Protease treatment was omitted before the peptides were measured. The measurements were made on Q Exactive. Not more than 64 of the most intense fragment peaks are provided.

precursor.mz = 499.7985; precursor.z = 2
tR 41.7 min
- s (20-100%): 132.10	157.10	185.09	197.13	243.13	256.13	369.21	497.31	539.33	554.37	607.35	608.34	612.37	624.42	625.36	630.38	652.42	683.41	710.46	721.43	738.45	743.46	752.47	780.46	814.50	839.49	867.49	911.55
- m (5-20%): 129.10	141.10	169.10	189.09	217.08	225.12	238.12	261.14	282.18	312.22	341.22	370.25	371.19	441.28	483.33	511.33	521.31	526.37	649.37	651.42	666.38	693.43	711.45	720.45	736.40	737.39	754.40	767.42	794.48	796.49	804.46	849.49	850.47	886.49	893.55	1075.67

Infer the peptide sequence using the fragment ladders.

The neutral mass calculated from the precursor m/z 499.7985 and charge 2+ is 997.582 Da.

Here is the y series, read from the C-terminus and starting from water plus a proton (19.018):
y1 132.10: +113.08 = L/I
y2 261.14: +129.04 = E
y 630.38: +369.24 = a stretch of undetermined residues
y 743.46: +113.08 = L/I
y 814.50: +71.04 = A
y 911.55: +97.05 = P
Taking the last y ion from MH+ leaves 87.04 = S

b series, N-terminal end first, starting from the mass of a proton (1.007):
b2 185.09: +184.08 = a gap that could be P + S
b3 256.13: +71.04 = A
b4 369.21: +113.08 = L/I
b5 497.31: +128.10 = K
b6 625.36: +128.05 = Q
b7 738.45: +113.09 = L/I
b8 867.49: +129.04 = E
(MH+ - H2O) less the final b ion: 113.09 = L/I

The peptide comes out as SPALKQIEI, calculated mass 997.581 Da. Telling L from I takes more than these masses.

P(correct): 99%
Explained peaks:
132.10 → y1
141.10 → internal PA-CO
157.10 → a2
169.10 → internal PA
185.09 → b2
238.12 → b3-H2O
243.13 → y2-H2O
256.13 → b3
261.14 → y2
282.18 → internal PAL
341.22 → a4
369.21 → b4
371.19 → internal QIE
441.28 → internal ALKQ
483.33 → internal LKQI
497.31 → b5
607.35 → b6-H2O
608.34 → b6-NH3
612.37 → y5-H2O
625.36 → b6
630.38 → y5
651.42 → internal PALKQI
710.46 → a7
720.45 → b7-H2O
738.45 → b7
743.46 → y6
796.49 → y7-H2O
814.50 → y7
849.49 → b8-H2O
850.47 → b8-NH3
867.49 → b8
893.55 → y8-H2O
911.55 → y8